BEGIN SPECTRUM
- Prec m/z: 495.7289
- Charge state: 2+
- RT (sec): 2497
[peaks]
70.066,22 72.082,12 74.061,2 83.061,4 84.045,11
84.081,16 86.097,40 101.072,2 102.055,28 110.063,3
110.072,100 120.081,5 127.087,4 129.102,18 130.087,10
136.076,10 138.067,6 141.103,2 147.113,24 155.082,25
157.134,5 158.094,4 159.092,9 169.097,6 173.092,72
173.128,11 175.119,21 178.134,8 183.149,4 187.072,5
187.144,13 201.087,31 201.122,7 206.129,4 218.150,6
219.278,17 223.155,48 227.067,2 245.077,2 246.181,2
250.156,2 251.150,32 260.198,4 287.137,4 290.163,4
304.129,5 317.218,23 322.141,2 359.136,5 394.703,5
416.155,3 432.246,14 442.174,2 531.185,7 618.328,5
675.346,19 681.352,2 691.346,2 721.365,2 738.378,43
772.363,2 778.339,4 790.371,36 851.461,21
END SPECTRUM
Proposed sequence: AEDGWDGIK
Confidence: very strong, 99%
Modified residues: none | Formula: C43H63N11O16 | Theoretical neutral mass: 989.4454 Da | Precursor error: -2.2 ppm | Explained intensity: 42% | Cleavages seen: 7 of 8 | Residues the ladder does not order: A1-E2
Peak assignments: y1 at 147.113 | y2 at 260.198 | y3 at 317.218 | y4 at 432.246 | y5 at 618.328 | y6 at 675.346 | y7 at 790.371 | b2 at 201.087 | y1-H2O at 129.102 | y1-NH3 at 130.087 | y7-H2O at 772.363 | a2 at 173.092 | int(DGW) at 359.136 | int(GWDG) at 416.155 | immonium E-H2O at 84.045 | immonium K-NH3 at 84.081 | immonium L/I at 86.097 | immonium E at 102.055 | immonium W at 159.092

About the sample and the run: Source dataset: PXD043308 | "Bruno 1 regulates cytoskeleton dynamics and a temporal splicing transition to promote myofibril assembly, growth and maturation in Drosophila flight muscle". organism=Drosophila melanogaster. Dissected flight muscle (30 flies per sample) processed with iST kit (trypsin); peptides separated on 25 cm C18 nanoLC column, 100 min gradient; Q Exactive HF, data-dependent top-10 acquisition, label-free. Conditions of this sample: material: flight muscle. Enzyme: trypsin. Recorded with HCD fragmentation (instrument: Q Exactive HF).